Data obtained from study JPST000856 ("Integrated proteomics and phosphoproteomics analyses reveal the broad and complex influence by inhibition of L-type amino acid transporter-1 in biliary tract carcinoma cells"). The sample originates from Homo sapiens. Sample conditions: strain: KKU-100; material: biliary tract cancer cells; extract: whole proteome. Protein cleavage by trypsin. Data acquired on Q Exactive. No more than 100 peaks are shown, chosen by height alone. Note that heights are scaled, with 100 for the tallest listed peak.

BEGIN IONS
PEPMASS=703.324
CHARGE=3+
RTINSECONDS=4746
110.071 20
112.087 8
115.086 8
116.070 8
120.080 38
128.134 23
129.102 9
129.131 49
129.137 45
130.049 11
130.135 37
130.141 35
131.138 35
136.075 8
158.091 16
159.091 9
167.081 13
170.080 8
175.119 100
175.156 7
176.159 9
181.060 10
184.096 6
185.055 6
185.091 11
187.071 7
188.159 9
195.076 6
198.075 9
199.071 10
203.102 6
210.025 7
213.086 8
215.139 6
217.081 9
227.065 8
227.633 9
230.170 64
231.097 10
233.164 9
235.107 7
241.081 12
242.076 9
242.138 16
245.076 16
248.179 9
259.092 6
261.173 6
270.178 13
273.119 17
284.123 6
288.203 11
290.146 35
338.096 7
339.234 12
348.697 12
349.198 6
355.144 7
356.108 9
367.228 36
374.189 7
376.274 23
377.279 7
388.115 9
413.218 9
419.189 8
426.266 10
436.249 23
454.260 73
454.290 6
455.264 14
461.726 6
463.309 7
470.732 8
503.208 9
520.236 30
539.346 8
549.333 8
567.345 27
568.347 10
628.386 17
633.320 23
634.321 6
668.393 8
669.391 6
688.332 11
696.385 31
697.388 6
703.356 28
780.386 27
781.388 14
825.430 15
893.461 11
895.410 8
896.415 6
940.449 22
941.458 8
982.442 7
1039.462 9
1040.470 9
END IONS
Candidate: (+229.16)-HSLEEDEGSDFITEN(+0.98)R
Confidence: high
Mods: a TMT 6/10/11-plex tag on the N-terminus and deamidation on N15 | Theoretical neutral mass: 2106.9545 Da | Bonds covered: 15 of 15 | From protein: Gamma-taxilin (TXLNG, Q9NUQ3) | Taxon: Homo sapiens | Measured neutral mass: 2106.950 Da | Order taken from the database: none
Matched peaks: 175.119 = y1; 290.146 = y2; 419.189 = y3; 520.236 = y4; 633.320 = y5; 780.386 = y6; 895.410 = y7; 982.442 = y8; 1039.462 = y9; 367.228 = b1; 454.260 = b2; 227.633 = b2^2; 567.345 = b3; 696.385 = b4; 348.697 = b4^2; 825.430 = b5; 413.218 = b5^2; 940.449 = b6; 470.732 = b6^2; 158.091 = y1-NH3; 273.119 = y2-NH3; 503.208 = y4-NH3; 436.249 = b2-H2O; 549.333 = b3-H2O; 461.726 = b6-H2O^2; 339.234 = a1; 426.266 = a2; 539.346 = a3; 668.393 = a4; 187.071 = int(EG); 203.102 = int(TE-CO); 213.086 = int(TE-H2O); 215.139 = int(IT); 217.081 = int(ED-CO); 227.065 = int(ED-H2O); 231.097 = int(TE); 241.081 = int(EE-H2O); 245.076 = int(ED); 259.092 = int(EE); 110.071 = imm H; 112.087 = imm R-NH3; 120.080 = imm F; 230.170 = intact tag; 128.134 = reporter; 129.131 = reporter; 129.137 = reporter; 130.135 = reporter; 130.141 = reporter; 131.138 = reporter; 349.198 = b4^2+i; 455.264 = b2+i; 568.347 = b3+i; 634.321 = y5+i; 669.391 = a4+i; 697.388 = b4+i; 781.388 = y6+i; 896.415 = y7+i; 941.458 = b6+i; 1040.470 = y9+i